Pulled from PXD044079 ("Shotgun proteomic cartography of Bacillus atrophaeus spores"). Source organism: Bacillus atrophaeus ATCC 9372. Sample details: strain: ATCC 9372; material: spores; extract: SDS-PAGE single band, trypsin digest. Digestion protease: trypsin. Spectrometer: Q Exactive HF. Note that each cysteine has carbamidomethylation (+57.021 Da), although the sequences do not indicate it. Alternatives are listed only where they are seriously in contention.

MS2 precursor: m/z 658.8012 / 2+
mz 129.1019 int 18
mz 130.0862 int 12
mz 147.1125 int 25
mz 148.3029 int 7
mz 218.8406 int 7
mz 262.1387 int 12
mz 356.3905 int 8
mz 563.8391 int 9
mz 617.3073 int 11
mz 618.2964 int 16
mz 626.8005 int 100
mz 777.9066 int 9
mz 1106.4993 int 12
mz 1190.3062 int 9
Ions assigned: y1 (147.11), y2 (262.14), b5 (617.31), y1-H2O (129.10), y1-NH3 (130.09), b10-CH4SO (1106.50), p-CH4SO^2 (626.80)
Call: RMVTEFGM[+15.9949]SDK, probability 80%; or RM[+15.9949]VTEFGMSDK, probability 10%
Protein's organism: Bacillus atrophaeus